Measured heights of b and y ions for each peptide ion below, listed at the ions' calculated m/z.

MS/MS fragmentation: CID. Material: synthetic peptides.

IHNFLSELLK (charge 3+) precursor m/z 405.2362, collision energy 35
126.079 : 1 <b2 2+>; 147.113 : 3 <y1>; 187.144 : 1 <y3 2+>; 251.150 : 2 <b2>; 256.634 : 2 <b4 2+>
260.197 : 3 <y2>; 295.181 : 17 <y5 2+>; 313.176 : 54 <b5 2+>; 351.723 : 2 <y6 2+>; 356.692 : 9 <b6 2+>
365.193 : 1 <b3>; 373.281 : 6 <y3>; 421.214 : 2 <b7 2+>; 425.258 : 1 <y7 2+>; 477.756 : 3 <b8 2+>
482.279 : 1 <y8 2+>; 502.324 : 9 <y4>; 512.262 : 34 <b4>; 534.298 : 3 <b9 2+>; 550.809 : 1 <y9 2+>
589.356 : 100 <y5>; 625.346 : 8 <b5>; 702.440 : 2 <y6>; 712.378 : 1 <b6>; 841.420 : 1 <b7>
954.504 : 1 <b8>

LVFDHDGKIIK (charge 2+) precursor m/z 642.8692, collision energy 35
213.160 : 9 <b2>; 260.197 : 8 <y2>; 279.702 : 1 <y5 2+>; 337.216 : 1 <y6 2+>; 360.228 : 2 <b3>
364.174 : 1 <b6 2+>; 373.281 : 5 <y3>; 405.745 : 8 <y7 2+>; 456.732 : 1 <b8 2+>; 463.259 : 7 <y8 2+>
475.255 : 12 <b4>; 501.376 : 1 <y4>; 513.274 : 8 <b9 2+>; 536.793 : 100 <y9 2+>; 558.397 : 18 <y5>
569.816 : 16 <b10 2+>; 586.327 : 17 <y10 2+>; 612.314 : 9 <b5>; 673.424 : 13 <y6>; 727.341 : 16 <b6>
784.362 : 2 <b7>; 810.483 : 44 <y7>; 912.457 : 10 <b8>; 925.510 : 17 <y8>; 1025.542 : 13 <b9>
1072.579 : 28 <y9>; 1138.625 : 33 <b10>; 1171.647 : 1 <y10>

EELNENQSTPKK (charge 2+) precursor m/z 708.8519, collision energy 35
259.092 : 6 <b2>; 275.208 : 4 <y2>; 372.177 : 59 <b3>; 372.261 : 59 <y3>; 473.308 : 18 <y4>
486.219 : 3 <b4>; 523.267 : 17 <y9 2+>; 560.340 : 17 <y5>; 579.809 : 100 <y10 2+>; 615.262 : 6 <b5>
644.331 : 16 <y11 2+>; 688.399 : 14 <y6>; 729.305 : 2 <b6>; 802.442 : 43 <y7>; 857.364 : 4 <b7>
931.484 : 27 <y8>; 944.396 : 4 <b8>; 1045.443 : 45 <b9>; 1045.527 : 45 <y9>; 1142.496 : 1 <b10>
1158.611 : 12 <y10>; 1270.591 : 6 <b11>; 1287.654 : 1 <y11>

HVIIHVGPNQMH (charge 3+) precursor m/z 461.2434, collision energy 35
144.062 : 1 <y2 2+>; 156.077 : 14 <y1>; 208.092 : 1 <y3 2+>; 232.155 : 1 <b4 2+>; 237.135 : 11 <b2>
265.113 : 2 <y4 2+>; 287.117 : 14 <y2>; 300.684 : 100 <b5 2+>; 313.639 : 19 <y5 2+>; 342.150 : 13 <y6 2+>
350.219 : 52 <b3>; 378.729 : 29 <b7 2+>; 391.684 : 37 <y7 2+>; 415.176 : 10 <y3>; 427.256 : 8 <b8 2+>
463.303 : 9 <b4>; 484.277 : 3 <b9 2+>; 529.219 : 6 <y4>; 548.307 : 28 <b10 2+>; 573.298 : 18 <y10 2+>
600.362 : 52 <b5>; 613.827 : 49 <b11 2+>; 622.832 : 22 <y11 2+>; 626.271 : 31 <y5>; 683.293 : 88 <y6>
699.430 : 12 <b6>; 756.452 : 5 <b7>; 782.361 : 16 <y7>; 853.504 : 1 <b8>; 919.420 : 1 <y8>

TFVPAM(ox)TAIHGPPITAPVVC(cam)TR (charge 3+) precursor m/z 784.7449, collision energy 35
249.123 : 6 <b2>; 268.136 : 1 <y4 2+>; 276.167 : 1 <y2>; 348.192 : 5 <b3>; 366.197 : 1 <y6 2+>
436.197 : 1 <y3>; 445.245 : 1 <b4>; 452.239 : 1 <y8 2+>; 516.282 : 1 <b5>; 535.266 : 1 <y4>
543.276 : 1 <b10 2+>; 557.308 : 1 <y10 2+>; 605.834 : 4 <y11 2+>; 620.313 : 2 <b12 2+>; 634.334 : 3 <y5>
634.345 : 3 <y12 2+>; 663.317 : 3 <b6>; 725.382 : 6 <b14 2+>; 731.387 : 10 <y6>; 759.417 : 3 <y14 2+>
764.365 : 5 <b7>; 775.905 : 14 <b15 2+>; 802.424 : 5 <y7>; 811.424 : 3 <b16 2+>; 835.402 : 1 <b8>
845.459 : 2 <y16 2+>; 859.950 : 2 <b17 2+>; 903.472 : 4 <y8>; 909.485 : 1 <b18 2+>; 918.977 : 1 <y17 2+>
948.486 : 4 <b9>; 954.495 : 3 <y18 2+>; 959.019 : 2 <b19 2+>; 1003.022 : 100 <y19 2+>; 1016.556 : 2 <y9>
1039.034 : 2 <b20 2+>; 1052.556 : 18 <y20 2+>; 1085.545 : 1 <b10>; 1089.558 : 2 <b21 2+>; 1113.609 : 2 <y10>
1142.566 : 1 <b11>; 1210.661 : 1 <y11>; 1239.619 : 1 <b12>; 1267.683 : 1 <y12>; 1336.672 : 1 <b13>
1404.742 : 1 <y13>; 1449.756 : 1 <b14>; 1550.804 : 1 <b15>; 1621.841 : 1 <b16>

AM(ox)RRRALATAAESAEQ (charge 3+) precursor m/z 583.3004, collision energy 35
219.080 : 1 <b2>; 266.145 : 1 <b4 2+>; 276.119 : 3 <y2>; 344.195 : 1 <b5 2+>; 347.156 : 1 <y3>
375.181 : 1 <b3>; 434.188 : 3 <y4>; 436.256 : 1 <b7 2+>; 471.774 : 1 <b8 2+>; 522.298 : 1 <b9 2+>
531.282 : 1 <b4>; 557.817 : 4 <b10 2+>; 593.335 : 5 <b11 2+>; 609.310 : 1 <y12 2+>; 634.268 : 1 <y6>
657.857 : 15 <b12 2+>; 687.360 : 2 <y13 2+>; 687.383 : 2 <b5>; 701.373 : 4 <b13 2+>; 705.305 : 20 <y7>
736.891 : 68 <b14 2+>; 758.420 : 1 <b6>; 765.411 : 1 <y14 2+>; 801.412 : 100 <b15 2+>; 806.353 : 1 <y8>
838.928 : 1 <y15 2+>; 871.504 : 1 <b7>; 877.390 : 1 <y9>; 942.541 : 1 <b8>; 1043.589 : 1 <b9>
1061.511 : 1 <y11>; 1114.626 : 1 <b10>; 1217.612 : 1 <y12>

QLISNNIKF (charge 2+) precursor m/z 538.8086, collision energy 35
166.086 : 45 <y1>; 242.150 : 7 <b2>; 261.158 : 3 <y4 2+>; 294.181 : 18 <y2>; 318.179 : 1 <y5 2+>
355.234 : 9 <b3>; 361.695 : 1 <y6 2+>; 407.265 : 14 <y3>; 418.237 : 7 <y7 2+>; 456.269 : 100 <b8 2+>
474.779 : 7 <y8 2+>; 521.308 : 63 <y4>; 556.309 : 5 <b5>; 635.351 : 7 <y5>; 670.352 : 2 <b6>
722.383 : 21 <y6>; 783.436 : 6 <b7>; 835.467 : 11 <y7>; 911.531 : 38 <b8>; 948.551 : 1 <y8>

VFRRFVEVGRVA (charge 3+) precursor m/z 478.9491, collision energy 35
173.116 : 1 <y3 2+>; 189.123 : 4 <y2>; 202.126 : 1 <b3 2+>; 247.144 : 6 <b2>; 251.161 : 2 <y5 2+>
280.177 : 33 <b4 2+>; 315.682 : 3 <y6 2+>; 345.224 : 11 <y3>; 353.711 : 11 <b5 2+>; 365.216 : 2 <y7 2+>
402.246 : 63 <y4>; 403.245 : 24 <b3>; 438.751 : 4 <y8 2+>; 467.767 : 100 <b7 2+>; 501.314 : 92 <y5>
516.801 : 16 <y9 2+>; 517.301 : 28 <b8 2+>; 545.811 : 19 <b9 2+>; 559.346 : 6 <b4>; 594.852 : 12 <y10 2+>
630.357 : 72 <y6>; 668.386 : 3 <y11 2+>; 673.396 : 9 <b11 2+>; 706.415 : 1 <b5>; 729.425 : 17 <y7>
805.483 : 1 <b6>; 876.494 : 12 <y8>; 934.526 : 1 <b7>; 1033.594 : 1 <b8>; 1090.616 : 1 <b9>

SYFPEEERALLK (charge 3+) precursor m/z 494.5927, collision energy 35
147.113 : 1 <y1>; 187.144 : 1 <y3 2+>; 251.103 : 63 <b2>; 260.197 : 1 <y2>; 300.713 : 1 <y5 2+>
365.235 : 4 <y6 2+>; 373.281 : 1 <y3>; 398.171 : 20 <b3>; 429.756 : 1 <y7 2+>; 542.803 : 100 <y9 2+>
555.249 : 1 <b9 2+>; 600.419 : 1 <y5>; 611.791 : 1 <b10 2+>; 624.266 : 1 <b5>; 668.333 : 1 <b11 2+>
697.869 : 9 <y11 2+>; 729.462 : 1 <y6>; 753.309 : 1 <b6>; 858.504 : 1 <y7>; 1109.490 : 1 <b9>

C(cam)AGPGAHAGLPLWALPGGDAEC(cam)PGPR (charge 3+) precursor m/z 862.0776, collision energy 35
272.172 : 1 <y2>; 289.096 : 1 <b3>; 326.137 : 1 <b7 2+>; 329.193 : 1 <y3>; 358.163 : 1 <y6 2+>
361.656 : 1 <b8 2+>; 386.149 : 1 <b4>; 390.166 : 2 <b9 2+>; 426.246 : 3 <y4>; 443.171 : 1 <b5>
446.708 : 1 <b10 2+>; 451.195 : 1 <y8 2+>; 479.706 : 1 <y9 2+>; 495.235 : 1 <b11 2+>; 508.217 : 1 <y10 2+>
514.208 : 2 <b6>; 556.743 : 40 <y11 2+>; 586.277 : 5 <y5>; 613.285 : 6 <y12 2+>; 644.816 : 6 <b13 2+>
651.267 : 1 <b7>; 680.335 : 40 <b14 2+>; 715.319 : 6 <y6>; 736.877 : 100 <b15 2+>; 741.843 : 5 <y14 2+>
779.325 : 3 <b9>; 785.403 : 23 <b16 2+>; 786.356 : 12 <y7>; 798.385 : 4 <y15 2+>; 813.914 : 8 <b17 2+>
842.425 : 7 <b18 2+>; 846.912 : 4 <y16 2+>; 892.409 : 17 <b10>; 899.938 : 3 <b19 2+>; 901.383 : 59 <y8>
903.454 : 1 <y17 2+>; 935.457 : 6 <b20 2+>; 958.405 : 6 <y9>; 967.483 : 3 <y19 2+>; 999.978 : 7 <b21 2+>
1015.426 : 6 <y10>; 1071.531 : 2 <y21 2+>; 1079.994 : 10 <b22 2+>; 1100.042 : 2 <y22 2+>; 1102.546 : 3 <b12>
1112.479 : 97 <y11>; 1128.520 : 2 <b23 2+>; 1148.568 : 3 <y23 2+>; 1157.031 : 2 <b24 2+>; 1177.079 : 3 <y24 2+>
1205.557 : 2 <b25 2+>; 1212.598 : 1 <y25 2+>; 1225.563 : 4 <y12>; 1288.625 : 1 <b13>; 1296.600 : 3 <y13>
1359.663 : 4 <b14>; 1472.747 : 14 <b15>; 1569.799 : 1 <b16>; 1805.900 : 1 <y17>

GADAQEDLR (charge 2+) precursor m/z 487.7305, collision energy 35
175.119 : 13 <y1>; 244.093 : 32 <b3>; 288.203 : 51 <y2>; 315.130 : 46 <b4>; 330.669 : 11 <y5 2+>
366.188 : 4 <y6 2+>; 403.230 : 35 <y3>; 423.701 : 79 <y7 2+>; 443.188 : 35 <b5>; 459.220 : 6 <y8 2+>
532.273 : 95 <y4>; 572.231 : 15 <b6>; 660.331 : 100 <y5>; 687.258 : 29 <b7>; 731.368 : 36 <y6>
800.342 : 19 <b8>; 846.395 : 39 <y7>; 917.432 : 1 <y8>

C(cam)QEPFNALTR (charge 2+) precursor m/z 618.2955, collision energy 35
175.119 : 1 <y1>; 276.167 : 11 <y2>; 289.096 : 21 <b2>; 361.203 : 1 <y6 2+>; 389.251 : 9 <y3>
409.730 : 8 <y7 2+>; 418.139 : 43 <b3>; 460.288 : 8 <y4>; 474.251 : 2 <y8 2+>; 515.192 : 2 <b4>
538.280 : 2 <y9 2+>; 574.331 : 12 <y5>; 662.260 : 3 <b5>; 721.399 : 4 <y6>; 776.303 : 2 <b6>
818.452 : 100 <y7>; 847.340 : 3 <b7>; 947.495 : 45 <y8>; 960.424 : 22 <b8>; 1061.472 : 2 <b9>
1075.553 : 1 <y9>